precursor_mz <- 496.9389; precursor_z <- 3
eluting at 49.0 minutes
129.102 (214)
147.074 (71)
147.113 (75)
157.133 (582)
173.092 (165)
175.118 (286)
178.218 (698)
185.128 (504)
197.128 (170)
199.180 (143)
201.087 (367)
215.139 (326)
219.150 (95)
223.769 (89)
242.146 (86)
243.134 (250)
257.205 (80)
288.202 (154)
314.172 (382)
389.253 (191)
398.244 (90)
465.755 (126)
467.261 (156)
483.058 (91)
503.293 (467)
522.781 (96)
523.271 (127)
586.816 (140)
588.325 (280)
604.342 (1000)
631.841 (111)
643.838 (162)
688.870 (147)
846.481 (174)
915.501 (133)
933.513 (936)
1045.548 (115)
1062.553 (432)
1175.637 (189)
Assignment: IAELESK[GG]TNTLR
Confidence: 0.99
Mods: a diglycine remnant of ubiquitin on K7
Theoretical neutral mass: 1487.7944 Da
Precursor error: +0.3 ppm
Taxon: Homo sapiens
Fragment ions:
m/z 157.13: a2
m/z 173.09: AE-28 internal
m/z 175.12: y1
m/z 185.13: b2
m/z 197.13: TL-18 internal
m/z 201.09: AE internal
m/z 215.14: TL internal
m/z 243.13: EL internal
m/z 288.20: y2
m/z 314.17: b3
m/z 389.25: y3
m/z 467.26: y7^2+
m/z 503.29: y4
m/z 522.78: y8-18^2+
m/z 523.27: y8-17^2+
m/z 588.33: y9^2+
m/z 604.34: y5
m/z 643.84: y10-18^2+
m/z 846.48: y6
m/z 915.50: y7-18
m/z 933.51: y7
m/z 1045.55: y8-17
m/z 1062.55: y8
m/z 1175.64: y9

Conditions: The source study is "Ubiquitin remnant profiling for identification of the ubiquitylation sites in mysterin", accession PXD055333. Sample: Homo sapiens. Proteins were digested with trypsin. Data were collected with HCD fragmentation on Orbitrap Fusion Lumos.